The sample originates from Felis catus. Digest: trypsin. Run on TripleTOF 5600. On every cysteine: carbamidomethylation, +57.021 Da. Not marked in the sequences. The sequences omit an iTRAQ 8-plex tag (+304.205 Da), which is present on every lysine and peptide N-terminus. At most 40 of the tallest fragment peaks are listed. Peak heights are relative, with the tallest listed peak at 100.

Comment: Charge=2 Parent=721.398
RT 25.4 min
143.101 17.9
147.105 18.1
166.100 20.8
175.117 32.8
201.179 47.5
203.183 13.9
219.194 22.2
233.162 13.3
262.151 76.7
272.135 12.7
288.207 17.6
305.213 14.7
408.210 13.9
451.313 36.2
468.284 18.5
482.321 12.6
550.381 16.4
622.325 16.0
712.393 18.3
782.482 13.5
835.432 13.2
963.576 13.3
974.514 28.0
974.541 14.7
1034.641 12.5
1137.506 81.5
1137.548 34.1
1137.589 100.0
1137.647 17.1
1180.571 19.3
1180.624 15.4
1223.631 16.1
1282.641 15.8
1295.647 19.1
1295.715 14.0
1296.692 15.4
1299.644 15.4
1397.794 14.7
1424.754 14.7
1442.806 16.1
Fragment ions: y1 at 175.117 | y8 at 974.514 | b1 at 468.284 | y2-NH3 at 272.135 | prec-H2O^2 at 712.393 | whole tag at 305.213
What it could be:
1. YTQELTLNR, probability 80%
2. YAMRDLVNR, probability 10%
The fragments do not clearly separate these candidates.
Precursor neutral mass: 1440.781 Da